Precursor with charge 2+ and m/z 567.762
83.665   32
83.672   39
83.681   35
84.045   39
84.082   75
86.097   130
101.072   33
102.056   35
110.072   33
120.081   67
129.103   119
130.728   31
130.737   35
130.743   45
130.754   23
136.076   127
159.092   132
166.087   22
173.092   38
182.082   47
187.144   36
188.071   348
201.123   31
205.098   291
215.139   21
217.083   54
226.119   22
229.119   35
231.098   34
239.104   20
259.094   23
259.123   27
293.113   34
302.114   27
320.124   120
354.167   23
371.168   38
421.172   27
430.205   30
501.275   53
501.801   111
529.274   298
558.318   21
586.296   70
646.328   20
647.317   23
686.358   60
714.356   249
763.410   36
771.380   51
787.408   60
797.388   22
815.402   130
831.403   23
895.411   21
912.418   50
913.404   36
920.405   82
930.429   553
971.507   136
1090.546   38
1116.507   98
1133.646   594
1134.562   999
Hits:
1. RESGVGQTDW (confident, 99%)
Formula: C47H71N15O18
Matched intensity: 37%
Backbone bonds with an ion: 6 of 9
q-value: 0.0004
From protein: 182 kDa tankyrase-1-binding protein (TNKS1BP1, Q9C0C2)
Residues: 1251-1260
Observed mass: 1133.509 Da
Stretches of unproven order: R1-G4
Identified fragments:
- 205.098: y1
- 320.124: y2
- 421.172: y3
- 430.205: b4
- 529.274: b5
- 586.296: b6
- 714.356: b7
- 815.402: b8
- 930.429: b9
- 302.114: y2-H2O
- 797.388: b8-H2O
- 912.418: b9-H2O
- 913.404: b9-NH3
- 501.275: a5
- 686.358: a7
- 787.408: a8
- 84.045: E-H2O immonium
- 101.072: Q immonium
- 102.056: E immonium
- 159.092: W immonium

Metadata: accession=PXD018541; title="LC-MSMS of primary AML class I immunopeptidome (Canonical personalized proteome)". The sample was prepared from Homo sapiens. No protease digestion was performed before the peptides were measured. Measured on Q Exactive HF.